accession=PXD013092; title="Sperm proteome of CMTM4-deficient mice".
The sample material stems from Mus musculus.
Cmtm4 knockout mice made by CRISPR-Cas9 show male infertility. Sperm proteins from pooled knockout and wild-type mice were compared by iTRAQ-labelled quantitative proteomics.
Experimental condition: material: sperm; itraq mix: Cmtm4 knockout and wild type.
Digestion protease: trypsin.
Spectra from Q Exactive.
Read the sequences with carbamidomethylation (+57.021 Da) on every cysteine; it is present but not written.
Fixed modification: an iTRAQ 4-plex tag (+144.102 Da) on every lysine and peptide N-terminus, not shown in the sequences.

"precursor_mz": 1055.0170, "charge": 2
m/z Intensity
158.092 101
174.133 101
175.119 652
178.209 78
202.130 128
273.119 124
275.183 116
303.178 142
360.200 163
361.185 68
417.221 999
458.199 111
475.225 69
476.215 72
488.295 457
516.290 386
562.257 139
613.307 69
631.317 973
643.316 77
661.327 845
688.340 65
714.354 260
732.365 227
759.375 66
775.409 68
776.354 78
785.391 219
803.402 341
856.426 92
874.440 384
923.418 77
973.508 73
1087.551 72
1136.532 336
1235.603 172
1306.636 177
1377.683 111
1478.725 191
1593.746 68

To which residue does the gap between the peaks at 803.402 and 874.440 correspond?
Peak-to-peak difference 71.038; matches alanine (A), residue mass 71.037.

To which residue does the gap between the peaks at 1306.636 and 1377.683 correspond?
Observed difference: 71.047. Matching residue: alanine (A). Residue mass: 71.037.

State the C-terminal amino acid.
Residue: arginine (R).

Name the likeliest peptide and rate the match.
GTGGVDTAAVGGVFDVSNADR [0.99]

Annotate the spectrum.
y1-NH3 158.092 | y1 175.119 | b1 202.130 | y2-NH3 273.119 | a2 275.183 | b2 303.178 | b3 360.200 | y3 361.185 | b4 417.221 | y4-NH3 458.199 | y4 475.225 | a5 488.295 | b5 516.290 | y5 562.257 | b6-H2O 613.307 | b6 631.317 | y6-H2O 643.316 | y6 661.327 | b7-H2O 714.354 | b7 732.365 | a8 775.409 | y7 776.354 | b8-H2O 785.391 | b8 803.402 | b9-H2O 856.426 | b9 874.440 | y8 923.418 | b10 973.508 | b12 1087.551 | y11 1136.532 | y12 1235.603 | y13 1306.636 | y14 1377.683 | y15 1478.725 | y16 1593.746

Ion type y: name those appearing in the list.
y1, y3, y4, y5, y6, y7, y8, y11, y12, y13, y14, y15 and y16.